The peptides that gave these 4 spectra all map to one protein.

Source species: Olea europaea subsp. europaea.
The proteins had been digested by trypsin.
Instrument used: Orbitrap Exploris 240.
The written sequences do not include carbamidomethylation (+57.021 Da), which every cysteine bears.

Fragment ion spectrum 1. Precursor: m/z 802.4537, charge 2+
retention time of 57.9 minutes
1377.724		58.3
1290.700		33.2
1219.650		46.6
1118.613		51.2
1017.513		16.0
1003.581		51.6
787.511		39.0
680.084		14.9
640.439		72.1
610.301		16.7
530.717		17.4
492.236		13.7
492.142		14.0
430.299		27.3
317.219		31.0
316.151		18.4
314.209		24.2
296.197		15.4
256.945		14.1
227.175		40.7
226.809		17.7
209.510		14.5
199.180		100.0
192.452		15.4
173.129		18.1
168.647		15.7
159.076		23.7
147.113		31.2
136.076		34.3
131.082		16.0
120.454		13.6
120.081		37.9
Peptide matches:
1. LLSATDSEFPLLGLK (confidence 0.99)
Fragment annotation: 147.11: y1 +K | 317.22: y3 +GL | 430.30: y4 +L | 640.44: y6 +PL | 787.51: y7 +F | 1003.58: y9 +SE | 1118.61: y10 +D | 1219.65: y11 +T | 1290.70: y12 +A | 1377.72: y13 +S | 227.18: b2 +LL | 314.21: b3 +S | 296.20: b3-H2O | 199.18: a2 | 131.08: int. SA-CO | 159.08: int. SA | 120.08: F immonium

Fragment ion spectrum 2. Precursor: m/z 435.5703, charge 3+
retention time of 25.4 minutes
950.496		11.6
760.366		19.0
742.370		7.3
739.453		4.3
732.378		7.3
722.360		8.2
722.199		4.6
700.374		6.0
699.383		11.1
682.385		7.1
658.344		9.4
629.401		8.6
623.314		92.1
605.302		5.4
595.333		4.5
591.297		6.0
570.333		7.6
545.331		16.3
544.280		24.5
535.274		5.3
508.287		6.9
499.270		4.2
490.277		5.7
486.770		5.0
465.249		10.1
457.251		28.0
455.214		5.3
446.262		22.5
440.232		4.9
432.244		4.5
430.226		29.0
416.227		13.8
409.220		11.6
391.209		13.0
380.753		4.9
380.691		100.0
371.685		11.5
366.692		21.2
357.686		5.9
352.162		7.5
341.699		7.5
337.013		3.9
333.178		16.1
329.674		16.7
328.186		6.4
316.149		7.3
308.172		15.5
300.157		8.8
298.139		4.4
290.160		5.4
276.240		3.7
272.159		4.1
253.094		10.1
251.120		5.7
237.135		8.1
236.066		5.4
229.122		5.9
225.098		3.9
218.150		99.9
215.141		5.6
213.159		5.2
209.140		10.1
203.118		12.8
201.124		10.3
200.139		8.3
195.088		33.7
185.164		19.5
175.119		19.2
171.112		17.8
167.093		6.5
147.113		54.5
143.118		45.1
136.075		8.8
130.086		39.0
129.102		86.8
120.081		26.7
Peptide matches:
1. HGLTVDHVIDAK (confidence 0.99)
Fragment annotation: 147.11: y1 +K | 218.15: y2 +A | 333.18: y3 +D | 167.09: y3(2+) | 446.26: y4 +I | 545.33: y5 +V | 682.39: y6 +H | 341.70: y6(2+) | 499.27: y9(2+) +TVD | 195.09: b2 +HG | 308.17: b3 +L | 409.22: b4 +T | 508.29: b5 +V | 623.31: b6 +D | 760.37: b7 +H | 380.69: b7(2+) | 430.23: b8(2+) +V | 486.77: b9(2+) +I | 544.28: b10(2+) +D | 129.10: y1-H2O | 130.09: y1-NH3 | 200.14: y2-H2O | 201.12: y2-NH3 | 316.15: y3-NH3 | 440.23: y8-NH3(2+) | 290.16: b3-H2O | 391.21: b4-H2O | 490.28: b5-H2O | 605.30: b6-H2O | 742.37: b7-H2O | 371.69: b7-H2O(2+) | 535.27: b10-H2O(2+) | 732.38: a7 | 143.12: int. GL-CO | 171.11: int. GL | 185.16: int. VI-CO | 209.14: int. HV-CO | 213.16: int. VI | 215.14: int. LT | 225.10: int. DH-CO | 237.14: int. HV | 253.09: int. DH | 272.16: int. GLT | 300.16: int. IDA | 328.19: int. VID | 352.16: int. VDH | 465.25: int. DHVI

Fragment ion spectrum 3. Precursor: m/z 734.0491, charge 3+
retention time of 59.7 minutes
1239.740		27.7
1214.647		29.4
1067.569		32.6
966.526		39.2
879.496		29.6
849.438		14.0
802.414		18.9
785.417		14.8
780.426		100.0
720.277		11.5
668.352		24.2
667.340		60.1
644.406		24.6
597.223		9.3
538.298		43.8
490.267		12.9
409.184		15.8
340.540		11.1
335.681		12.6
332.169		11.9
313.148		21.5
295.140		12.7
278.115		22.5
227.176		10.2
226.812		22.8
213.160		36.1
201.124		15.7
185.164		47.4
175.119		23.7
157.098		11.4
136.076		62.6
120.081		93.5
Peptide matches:
1. IVYNPTNPSFTSVLESYIR (confidence 0.99)
Fragment annotation: 175.12: y1 +R | 538.30: y4 +SYI | 667.34: y5 +E | 780.43: y6 +L | 879.50: y7 +V | 966.53: y8 +S | 1067.57: y9 +T | 1214.65: y10 +F | 213.16: b2 +IV | 490.27: b4 +YN | 802.41: b7 +PTN | 185.16: a2 | 278.12: int. YN | 295.14: int. NPT-H2O | 313.15: int. NPT | 120.08: F immonium | 136.08: Y immonium

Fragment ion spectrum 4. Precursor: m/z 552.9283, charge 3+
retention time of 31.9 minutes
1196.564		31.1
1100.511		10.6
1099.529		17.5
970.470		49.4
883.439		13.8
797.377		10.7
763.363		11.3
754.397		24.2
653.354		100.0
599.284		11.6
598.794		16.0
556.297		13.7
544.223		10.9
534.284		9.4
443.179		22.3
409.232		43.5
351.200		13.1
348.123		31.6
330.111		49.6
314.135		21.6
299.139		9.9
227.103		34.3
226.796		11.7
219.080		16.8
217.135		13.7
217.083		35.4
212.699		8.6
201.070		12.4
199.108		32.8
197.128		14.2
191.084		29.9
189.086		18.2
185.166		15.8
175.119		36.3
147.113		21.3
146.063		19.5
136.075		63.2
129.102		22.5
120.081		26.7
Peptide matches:
1. MSEIPESETPFPHR (confidence 0.99)
Fragment annotation: 175.12: y1 +R | 409.23: y3 +PH | 556.30: y4 +F | 653.35: y5 +P | 754.40: y6 +T | 883.44: y7 +E | 970.47: y8 +S | 1099.53: y9 +E | 1196.56: y10 +P | 598.79: y10(2+) | 763.36: y13(2+) +SEI | 219.08: b2 +MS | 348.12: b3 +E | 201.07: b2-H2O | 330.11: b3-H2O | 191.08: a2 | 189.09: int. SE-CO | 199.11: int. TP | 217.08: int. SE | 227.10: int. PE | 314.14: int. PES | 443.18: int. PESE | 544.22: int. PESET | 120.08: F immonium

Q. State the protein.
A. Berberine bridge enzyme-like 21 (OLEA9_A087760, A0A8S0TPM4).

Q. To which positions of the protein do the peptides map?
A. IVYNPTNPSFTSVLESYIR (44-62), HGLTVDHVIDAK (190-201), LLSATDSEFPLLGLK (311-325), MSEIPESETPFPHR (404-417).

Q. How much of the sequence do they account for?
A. Of the 531 residues in the protein, the peptides cover 60, or 11%.